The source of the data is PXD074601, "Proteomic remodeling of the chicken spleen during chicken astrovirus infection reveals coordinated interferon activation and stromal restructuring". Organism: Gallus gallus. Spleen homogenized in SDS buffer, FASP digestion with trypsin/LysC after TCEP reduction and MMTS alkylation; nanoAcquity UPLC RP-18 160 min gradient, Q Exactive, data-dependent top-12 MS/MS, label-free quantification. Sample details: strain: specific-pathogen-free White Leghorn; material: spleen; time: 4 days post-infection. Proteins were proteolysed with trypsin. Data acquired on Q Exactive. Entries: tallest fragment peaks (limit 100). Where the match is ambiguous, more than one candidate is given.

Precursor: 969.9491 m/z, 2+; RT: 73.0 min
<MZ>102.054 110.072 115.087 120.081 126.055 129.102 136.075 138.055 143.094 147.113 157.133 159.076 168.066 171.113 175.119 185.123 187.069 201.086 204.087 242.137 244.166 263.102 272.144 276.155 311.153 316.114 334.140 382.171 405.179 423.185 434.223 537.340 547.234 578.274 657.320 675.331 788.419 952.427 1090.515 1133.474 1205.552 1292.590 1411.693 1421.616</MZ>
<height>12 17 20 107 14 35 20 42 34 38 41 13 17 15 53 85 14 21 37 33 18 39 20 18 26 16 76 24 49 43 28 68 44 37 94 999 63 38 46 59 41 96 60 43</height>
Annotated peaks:
* 147.11 = y1
* 276.16 = y2
* 434.22 = y4
* 578.27 = y6
* 675.33 = y7
* 788.42 = y8
* 1205.55 = y12
* 1292.59 = y13
* 1421.62 = y14
* 129.10 = y1-H2O
* 657.32 = y7-H2O
* 1133.47 = b11-H2O
* 157.13 = a2
* 159.08 = int. GT
* 187.07 = int. DA
* 201.09 = int. AE
* 263.10 = int. FD
* 316.11 = int. DAE
* 334.14 = int. AFD
* 405.18 = int. AFDA
* 102.05 = imm E
* 120.08 = imm F
Sequence: IAFDAESDSNTIPGSGTEK (0.99)
Formula: C81H127N21O34
Calculated mass: 1937.8854 Da
Error: -0.9 ppm
Share of listed intensity explained: 71%
From protein: Engulfment and cell motility 2 (ELMO2, A0A8V0YUQ4)
Taxon: Gallus gallus
Neutral mass: 1937.884 Da
Order not shown by the fragments: I1-A5, D8-T11, G14-S15, G16-T17